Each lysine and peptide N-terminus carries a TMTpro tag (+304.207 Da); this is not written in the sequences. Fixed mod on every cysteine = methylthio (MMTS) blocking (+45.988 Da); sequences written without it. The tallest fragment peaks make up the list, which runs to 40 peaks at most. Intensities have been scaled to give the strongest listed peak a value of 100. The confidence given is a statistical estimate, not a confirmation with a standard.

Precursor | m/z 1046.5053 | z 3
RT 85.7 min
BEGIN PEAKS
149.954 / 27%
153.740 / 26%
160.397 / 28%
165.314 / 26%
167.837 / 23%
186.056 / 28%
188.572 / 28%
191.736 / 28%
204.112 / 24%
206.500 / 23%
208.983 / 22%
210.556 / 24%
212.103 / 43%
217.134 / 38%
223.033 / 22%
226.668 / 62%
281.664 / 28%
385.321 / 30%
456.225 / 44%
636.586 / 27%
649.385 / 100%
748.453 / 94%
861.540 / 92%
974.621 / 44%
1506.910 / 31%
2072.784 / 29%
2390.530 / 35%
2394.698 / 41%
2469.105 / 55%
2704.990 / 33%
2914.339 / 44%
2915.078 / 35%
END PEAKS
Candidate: GTSVVLICPQDGM(ox)EAIPNPFIQQQDA
Reliability: 60%
Observed mass: 3136.494 Da
Assignments:
456.225	internal-PNPF
649.385	b4+
748.453	b5+
861.540	b6+
974.621	b7+

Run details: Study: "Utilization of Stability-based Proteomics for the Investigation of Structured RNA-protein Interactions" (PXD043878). Species: Homo sapiens. The sample: strain: LNCaP; material: nuclear lysate. Peptides were produced with trypsin as the protease. Which instrument and fragmentation? Orbitrap Exploris 480 and HCD.